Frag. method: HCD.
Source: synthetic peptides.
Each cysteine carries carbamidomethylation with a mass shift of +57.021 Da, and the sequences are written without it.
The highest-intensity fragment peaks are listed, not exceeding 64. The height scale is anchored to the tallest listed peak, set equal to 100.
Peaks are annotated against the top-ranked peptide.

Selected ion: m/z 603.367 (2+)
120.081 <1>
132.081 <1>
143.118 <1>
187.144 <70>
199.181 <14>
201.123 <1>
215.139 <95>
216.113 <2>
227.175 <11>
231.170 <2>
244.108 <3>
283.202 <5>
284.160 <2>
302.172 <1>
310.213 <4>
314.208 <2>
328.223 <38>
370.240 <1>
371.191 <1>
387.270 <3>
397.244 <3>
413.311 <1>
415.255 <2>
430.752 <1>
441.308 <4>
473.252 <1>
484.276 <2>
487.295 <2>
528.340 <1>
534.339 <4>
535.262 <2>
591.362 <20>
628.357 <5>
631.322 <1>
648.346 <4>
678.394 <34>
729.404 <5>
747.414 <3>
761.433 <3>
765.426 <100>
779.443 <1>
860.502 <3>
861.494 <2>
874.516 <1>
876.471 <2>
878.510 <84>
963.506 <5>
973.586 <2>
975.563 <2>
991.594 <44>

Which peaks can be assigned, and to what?
231.17 is y2 +LV | 387.27 is y3 +R | 534.34 is y4 +F | 591.36 is y5 +G | 678.39 is y6 +S | 765.43 is y7 +S | 878.51 is y8 +L | 991.59 is y9 +I | 215.14 is b2 +TL | 328.22 is b3 +I | 441.31 is b4 +L | 528.34 is b5 +S | 975.56 is b9 | 747.41 is y7-H2O | 860.50 is y8-H2O | 430.75 is y8-H2O^2 | 973.59 is y9-H2O | 487.30 is y9-H2O^2 | 310.21 is b3-H2O | 187.14 is a2 | 413.31 is a4 | 199.18 is int(LI-CO) | 201.12 is int(LS) | 227.18 is int(LI) | 314.21 is int(ILS) | 120.08 is F immonium

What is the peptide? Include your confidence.
  TLILSSGFRLV: very high

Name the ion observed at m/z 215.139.
m/z 215.139 is identified as b2, representing the first 2 residues (TL), charge 1+.